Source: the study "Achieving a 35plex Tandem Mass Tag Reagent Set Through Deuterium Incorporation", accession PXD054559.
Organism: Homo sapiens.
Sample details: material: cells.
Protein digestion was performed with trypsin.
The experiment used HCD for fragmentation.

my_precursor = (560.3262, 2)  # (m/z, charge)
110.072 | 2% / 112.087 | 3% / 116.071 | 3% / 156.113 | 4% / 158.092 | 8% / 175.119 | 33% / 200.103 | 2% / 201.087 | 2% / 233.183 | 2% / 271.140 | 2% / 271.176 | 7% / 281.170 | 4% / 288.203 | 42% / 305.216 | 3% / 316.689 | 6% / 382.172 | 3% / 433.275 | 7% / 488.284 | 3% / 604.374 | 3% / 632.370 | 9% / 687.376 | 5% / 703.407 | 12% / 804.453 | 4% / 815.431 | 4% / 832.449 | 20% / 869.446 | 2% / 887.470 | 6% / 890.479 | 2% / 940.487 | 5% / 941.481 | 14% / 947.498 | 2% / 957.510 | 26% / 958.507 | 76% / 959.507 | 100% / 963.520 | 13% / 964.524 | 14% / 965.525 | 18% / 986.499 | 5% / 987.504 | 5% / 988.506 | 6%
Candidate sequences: {"[+304.2071]-QQAAELR": "95%"}
Molecular formula: C41[13C]7H83N13[15N]2O15 | Mass error: +0.9 ppm | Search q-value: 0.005 | Protein's organism: Homo sapiens | Neutral mass: 1118.638 Da
What each peak is: 175.12 = y1+, 288.20 = y2+, 488.28 = y4+, 687.38 = y6+, 433.28 = b1+, 632.37 = b3+, 703.41 = b4+, 832.45 = b5+, 158.09 = y1-NH3+, 271.18 = y2-NH3+, 604.37 = a3+, 804.45 = a5+, 271.14 = internal QAA, 112.09 = immonium R-NH3, 305.22 = tag ion